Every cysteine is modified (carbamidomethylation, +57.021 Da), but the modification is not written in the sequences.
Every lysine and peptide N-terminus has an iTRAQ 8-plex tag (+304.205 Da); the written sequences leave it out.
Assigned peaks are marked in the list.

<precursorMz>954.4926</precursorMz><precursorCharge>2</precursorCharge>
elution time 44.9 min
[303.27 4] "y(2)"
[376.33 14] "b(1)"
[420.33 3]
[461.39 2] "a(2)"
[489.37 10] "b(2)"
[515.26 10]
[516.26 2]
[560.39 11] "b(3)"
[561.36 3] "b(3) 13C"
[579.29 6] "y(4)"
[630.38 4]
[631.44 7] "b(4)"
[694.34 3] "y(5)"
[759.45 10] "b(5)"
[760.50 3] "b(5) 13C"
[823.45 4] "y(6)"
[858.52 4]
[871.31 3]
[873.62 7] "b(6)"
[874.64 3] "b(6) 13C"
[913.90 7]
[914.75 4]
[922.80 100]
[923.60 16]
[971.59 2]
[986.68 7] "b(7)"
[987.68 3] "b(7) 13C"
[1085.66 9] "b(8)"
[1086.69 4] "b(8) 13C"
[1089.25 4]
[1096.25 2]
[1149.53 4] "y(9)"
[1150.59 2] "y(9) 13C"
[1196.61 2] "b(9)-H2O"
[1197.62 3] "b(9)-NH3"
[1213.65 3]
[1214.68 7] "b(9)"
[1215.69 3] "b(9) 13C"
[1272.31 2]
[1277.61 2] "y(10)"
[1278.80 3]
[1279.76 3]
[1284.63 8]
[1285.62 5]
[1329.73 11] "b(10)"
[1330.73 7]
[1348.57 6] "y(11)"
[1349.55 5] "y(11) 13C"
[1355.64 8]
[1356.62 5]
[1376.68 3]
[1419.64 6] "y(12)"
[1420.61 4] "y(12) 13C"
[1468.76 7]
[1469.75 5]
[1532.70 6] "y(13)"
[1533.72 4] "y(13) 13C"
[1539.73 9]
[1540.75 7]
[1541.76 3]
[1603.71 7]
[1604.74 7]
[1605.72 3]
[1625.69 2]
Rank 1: ALAAQNIVEDM(ox)EQR, 99%
Formula: C72[13C]7H134N23[15N]O28S; Calculated monoisotopic mass: 1906.9725 Da; Intensity explained: 41%; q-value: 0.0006; Neutral mass: 1906.971 Da

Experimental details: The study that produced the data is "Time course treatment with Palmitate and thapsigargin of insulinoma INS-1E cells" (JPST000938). Sampled organism(s): Rattus rattus. Conditions of this sample: material: INS-1E insulinoma cells; strain: INS-1E. The proteins were cleaved with trypsin. Peptides were fragmented with CID and the spectra were recorded on LTQ Orbitrap Velos. Fragment masses are of low resolution, good to about 0.5 m/z.